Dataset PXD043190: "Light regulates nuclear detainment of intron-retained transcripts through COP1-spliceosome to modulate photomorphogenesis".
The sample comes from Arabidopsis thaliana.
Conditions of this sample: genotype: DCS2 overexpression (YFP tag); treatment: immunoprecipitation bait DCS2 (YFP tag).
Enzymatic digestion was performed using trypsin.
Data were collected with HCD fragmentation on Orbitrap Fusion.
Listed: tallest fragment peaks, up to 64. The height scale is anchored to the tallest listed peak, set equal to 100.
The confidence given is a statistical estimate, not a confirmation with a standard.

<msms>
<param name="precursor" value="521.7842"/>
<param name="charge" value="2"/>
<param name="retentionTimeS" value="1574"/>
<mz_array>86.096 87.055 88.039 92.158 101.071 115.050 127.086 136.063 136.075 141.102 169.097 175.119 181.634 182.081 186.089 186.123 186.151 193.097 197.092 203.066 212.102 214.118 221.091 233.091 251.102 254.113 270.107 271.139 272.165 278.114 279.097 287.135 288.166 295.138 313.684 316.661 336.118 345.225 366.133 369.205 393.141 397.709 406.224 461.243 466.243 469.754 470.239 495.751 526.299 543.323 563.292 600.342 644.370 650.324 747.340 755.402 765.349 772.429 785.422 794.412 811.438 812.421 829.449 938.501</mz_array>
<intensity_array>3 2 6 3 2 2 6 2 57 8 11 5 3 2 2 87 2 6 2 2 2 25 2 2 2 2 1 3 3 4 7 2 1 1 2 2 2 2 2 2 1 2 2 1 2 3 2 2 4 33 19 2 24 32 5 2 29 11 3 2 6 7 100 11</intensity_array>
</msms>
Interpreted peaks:
175.119  y1
345.225  y3
543.323  y5
272.165  y5^2+
644.370  y6
772.429  y7
829.449  y8
214.118  b2
271.139  b3
526.299  y5-17
313.684  y6-18^2+
755.402  y7-17
811.438  y8-18
812.421  y8-17
406.224  y8-18^2+
197.092  b2-17
254.113  b3-17
87.055  a1
186.123  a2
287.135  internal-GQT
86.096  immonium L/I
101.071  immonium Q
Best hit: NVGQTPTGIR
Confidence in the match: very high, 99%
Runners-up: none
Modified residues: none
Formula: C43H75N15O15
Precursor error: -2.7 ppm
Matched intensity: 56%
Bonds covered: 6 of 9
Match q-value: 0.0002
Neutral mass: 1041.554 Da
Specificity: one end was not made by the enzyme
Order taken from the database: N1-V2, P6-T7, G8-I9